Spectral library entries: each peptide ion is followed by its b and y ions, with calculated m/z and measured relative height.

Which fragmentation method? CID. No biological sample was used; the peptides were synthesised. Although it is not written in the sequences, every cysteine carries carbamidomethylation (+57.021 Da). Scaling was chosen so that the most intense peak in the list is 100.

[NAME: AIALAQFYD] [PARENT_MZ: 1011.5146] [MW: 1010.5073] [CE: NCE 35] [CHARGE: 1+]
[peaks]
	369.250  2 b_4
	440.287  6 b_5
	444.177  2 y_3
	568.345  18 b_6
	572.235  12 y_4
	643.272  8 y_5
	715.414  83 b_7
	756.356  16 y_6
	827.393  18 y_7
	878.477  100 b_8
//

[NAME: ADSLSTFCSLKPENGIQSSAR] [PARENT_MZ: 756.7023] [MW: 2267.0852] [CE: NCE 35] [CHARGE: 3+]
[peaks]
	274.103  3 b_3
	359.696  2 y_7²⁺
	387.187  2 b_4
	416.717  3 y_8²⁺
	420.220  3 y_4
	474.219  4 b_5
	529.765  55 y_10²⁺
	548.279  9 y_5
	575.267  3 b_6
	593.812  44 y_11²⁺
	605.792  4 b_11²⁺
	650.354  7 y_12²⁺
	654.319  2 b_12²⁺
	661.363  2 y_6
	693.870  12 y_13²⁺
	718.384  9 y_7
	722.336  5 b_7
	773.886  26 y_14²⁺
	775.861  1 b_14²⁺
	804.372  1 b_15²⁺
	832.427  9 y_8
	847.420  23 y_15²⁺
	860.914  1 b_16²⁺
	882.366  2 b_8
	897.944  18 y_16²⁺
	941.460  100 y_17²⁺
	961.470  2 y_9
	968.459  1 b_18²⁺
	969.398  3 b_9
	998.002  12 y_18²⁺
	1041.518  28 y_19²⁺
	1047.494  2 b_20²⁺
	1058.522  33 y_10
	1082.482  15 b_10
	1210.577  17 b_11
//

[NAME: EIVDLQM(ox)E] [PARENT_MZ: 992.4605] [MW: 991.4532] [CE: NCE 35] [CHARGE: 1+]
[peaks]
	295.096  7 y_2
	342.202  4 b_3
	423.154  51 y_3
	457.229  9 b_4
	536.238  24 y_4
	570.313  23 b_5
	651.265  63 y_5
	698.372  62 b_6
	750.334  79 y_6
	845.407  100 b_7
	863.418  7 y_7
//

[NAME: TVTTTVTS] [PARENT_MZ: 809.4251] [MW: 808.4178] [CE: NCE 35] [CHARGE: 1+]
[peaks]
	302.171  4 b_3
	403.219  8 b_4
	504.266  17 b_5
	508.261  10 y_5
	603.335  100 b_6
	609.309  25 y_6
	704.383  38 b_7
//

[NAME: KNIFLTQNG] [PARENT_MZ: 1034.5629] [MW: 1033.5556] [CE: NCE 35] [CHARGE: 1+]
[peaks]
	356.229  5 b_3
	419.188  4 y_4
	503.298  16 b_4
	532.273  4 y_5
	616.382  49 b_5
	679.341  15 y_6
	717.429  44 b_6
	792.425  10 y_7
	845.488  60 b_7
	906.468  13 y_8
	959.531  100 b_8
//